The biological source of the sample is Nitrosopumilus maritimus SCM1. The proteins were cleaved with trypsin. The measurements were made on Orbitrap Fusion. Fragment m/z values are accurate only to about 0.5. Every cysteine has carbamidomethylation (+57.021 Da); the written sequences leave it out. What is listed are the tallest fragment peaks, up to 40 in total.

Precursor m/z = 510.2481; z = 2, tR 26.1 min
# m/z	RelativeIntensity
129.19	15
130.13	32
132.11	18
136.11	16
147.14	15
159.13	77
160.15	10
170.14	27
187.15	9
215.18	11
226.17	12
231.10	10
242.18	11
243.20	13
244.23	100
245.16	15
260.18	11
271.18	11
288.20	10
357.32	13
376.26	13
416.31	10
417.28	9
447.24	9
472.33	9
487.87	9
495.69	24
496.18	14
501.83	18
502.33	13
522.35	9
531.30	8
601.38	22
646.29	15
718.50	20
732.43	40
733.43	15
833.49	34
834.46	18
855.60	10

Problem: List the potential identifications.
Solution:
  WTMEDIPK: confident, 99%

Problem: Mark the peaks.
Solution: 147.14 y1, 244.23 y2, 357.32 y3, 472.33 y4, 601.38 y5, 732.43 y6, 833.49 y7, 288.20 b2, 129.19 y1-H2O, 130.13 y1-NH3, 226.17 y2-H2O, 260.18 a2, 733.43 y6 13C, 834.46 y7 13C

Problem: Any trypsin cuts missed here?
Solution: The peptide contains none.

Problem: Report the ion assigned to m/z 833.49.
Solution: m/z 833.49 is identified as y7, representing the last 7 residues (TMEDIPK), charge 1+.

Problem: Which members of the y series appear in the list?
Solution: y1, y2, y3, y4, y5, y6 and y7.

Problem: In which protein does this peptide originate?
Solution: Guanylate cyclase domain-containing protein (Nmar_1062, A9A4I0), residues 392 to 399.